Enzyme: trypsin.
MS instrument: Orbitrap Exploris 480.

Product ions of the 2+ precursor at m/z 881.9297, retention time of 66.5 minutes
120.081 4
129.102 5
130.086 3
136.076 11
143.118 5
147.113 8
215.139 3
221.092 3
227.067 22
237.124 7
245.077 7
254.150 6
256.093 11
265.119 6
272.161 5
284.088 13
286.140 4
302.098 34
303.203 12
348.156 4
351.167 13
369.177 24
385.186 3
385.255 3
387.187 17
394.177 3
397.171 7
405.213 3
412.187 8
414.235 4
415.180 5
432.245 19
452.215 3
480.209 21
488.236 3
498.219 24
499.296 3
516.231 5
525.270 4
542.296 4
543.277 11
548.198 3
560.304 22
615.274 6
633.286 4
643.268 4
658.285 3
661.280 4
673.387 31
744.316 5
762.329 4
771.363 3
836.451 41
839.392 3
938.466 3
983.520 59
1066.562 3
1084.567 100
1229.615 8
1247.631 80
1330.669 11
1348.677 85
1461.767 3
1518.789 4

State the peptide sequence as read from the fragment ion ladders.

The precursor has m/z 881.9297 and charge 2+, which gives a neutral mass of 1761.845 Da.

y series from the C-terminal end, starting value H2O + H+ (19.018):
y1 147.113: +128.095 = K
y? 303.203: +156.090 = perhaps R, or G + V (order unknown)
y? 432.245: +129.042 = E
y? 560.304: +128.059 = Q
y? 673.387: +113.083 = L/I
y? 836.451: +163.064 = Y
y? 983.520: +147.069 = F
y? 1084.567: +101.047 = T
y? 1247.631: +163.064 = Y
y? 1348.677: +101.046 = T
y? 1461.767: +113.090 = L/I
y? 1518.789: +57.022 = G
The last y ion falls 244.06 short of MH+, which corresponds to perhaps D + E (order unknown)

Take a proton (1.007) as the start and read the b series from the N-terminus:
b2 245.077: +244.070 = perhaps D + E, or M(+15.99) + P (order unknown)
b3 302.098: +57.021 = G
b4 415.180: +113.082 = L/I
b5 516.231: +101.051 = T

The steps fix [gap 244.070]GLTYTFYLQE[gap 156.090]K, where a mass stands for residues that they leave open. I and L are not distinguished.

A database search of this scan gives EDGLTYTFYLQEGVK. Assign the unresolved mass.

The gap of 244.070 is ED, calculated 244.070.
The gap of 156.090 is GV, calculated 156.090.
Its calculated mass is 1761.846 Da, and the precursor gives 1761.845.

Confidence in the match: firm
What each peak is:
  1084.57 y9
  1348.68 y11
  1247.63 y10
  983.52 y8
  836.45 y7
  302.10 b3
  673.39 y6
  498.22 b5-H2O
  227.07 b2-H2O
  560.30 y5
  432.25 y4
  387.19 a4
  284.09 b3-H2O
  303.20 y3
  543.28 y5-NH3
  136.08 immonium Y
  1330.67 y11-H2O
  147.11 y1
  412.19 int. YTF
  1229.62 y10-H2O
  397.17 b4-H2O
  245.08 b2
  237.12 int. TY-CO
  265.12 int. TY
  254.15 int. GLT-H2O
  272.16 int. GLT
  516.23 b5
  129.10 y1-H2O
  415.18 b4
  414.24 y4-H2O
  661.28 b6-H2O
  286.14 int. DGL
  542.30 y5-H2O
  762.33 b7-H2O
  1518.79 y13
  120.08 immonium F
  525.27 int. TFYL
  394.18 int. YTF-H2O
  1461.77 y12
  215.14 int. LT
  488.24 a5
  1066.56 y9-H2O
  130.09 y1-NH3
  405.21 int. YLQ